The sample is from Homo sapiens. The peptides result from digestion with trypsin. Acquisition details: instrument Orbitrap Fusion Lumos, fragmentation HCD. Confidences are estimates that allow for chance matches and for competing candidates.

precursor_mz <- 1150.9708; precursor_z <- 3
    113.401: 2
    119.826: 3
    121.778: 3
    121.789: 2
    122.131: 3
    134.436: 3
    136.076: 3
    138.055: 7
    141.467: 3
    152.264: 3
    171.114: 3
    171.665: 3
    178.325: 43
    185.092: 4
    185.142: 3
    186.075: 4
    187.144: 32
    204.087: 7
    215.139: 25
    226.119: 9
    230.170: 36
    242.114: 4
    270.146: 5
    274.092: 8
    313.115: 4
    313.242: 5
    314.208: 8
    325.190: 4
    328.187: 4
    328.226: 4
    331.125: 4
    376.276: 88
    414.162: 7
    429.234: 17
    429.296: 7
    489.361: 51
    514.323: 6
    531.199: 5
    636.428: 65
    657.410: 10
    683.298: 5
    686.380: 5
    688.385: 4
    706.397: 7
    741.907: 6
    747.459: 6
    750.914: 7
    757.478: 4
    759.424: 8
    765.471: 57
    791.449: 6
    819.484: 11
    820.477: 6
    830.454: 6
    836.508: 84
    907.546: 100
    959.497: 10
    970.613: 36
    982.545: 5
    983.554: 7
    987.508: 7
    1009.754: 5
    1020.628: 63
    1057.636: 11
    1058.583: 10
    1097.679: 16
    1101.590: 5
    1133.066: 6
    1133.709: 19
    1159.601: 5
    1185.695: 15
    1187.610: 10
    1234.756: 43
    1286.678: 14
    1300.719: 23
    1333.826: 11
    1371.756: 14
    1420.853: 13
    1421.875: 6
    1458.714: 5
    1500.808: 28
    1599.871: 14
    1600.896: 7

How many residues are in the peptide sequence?
It contains 29 residues.

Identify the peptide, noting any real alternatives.
TLVDIAK[TMT6plex]SQDAEVGDGTTSVTLLAAEFLK[TMT6plex] - 0.99

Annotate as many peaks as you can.
  187.144 a2
  215.139 b2
  230.170 cleaved tag
  313.115 internal SQD-H2O
  314.208 b3
  328.187 internal LVD
  331.125 internal SQD
  376.276 y1
  429.234 b4
  489.361 y2
  636.428 y3
  657.410 internal DIAK[TMT6plex]
  686.380 b11++
  688.385 internal K[TMT6plex]SQD
  741.907 b12-H2O++
  747.459 y4-H2O
  750.914 b12++
  765.471 y4
  791.449 b13-H2O++
  819.484 y5-NH3
  836.508 y5
  907.546 y6
  970.613 b7
  1020.628 y7
  1057.636 b8
  1133.709 y8
  1159.601 b21++
  1185.695 b9
  1234.756 y9
  1300.719 b10
  1333.826 y10
  1371.756 b11
  1420.853 y11
  1500.808 b12
  1599.871 b13

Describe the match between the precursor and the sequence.
The m/z calculates to 1150.9710, so the error is -0.1 ppm.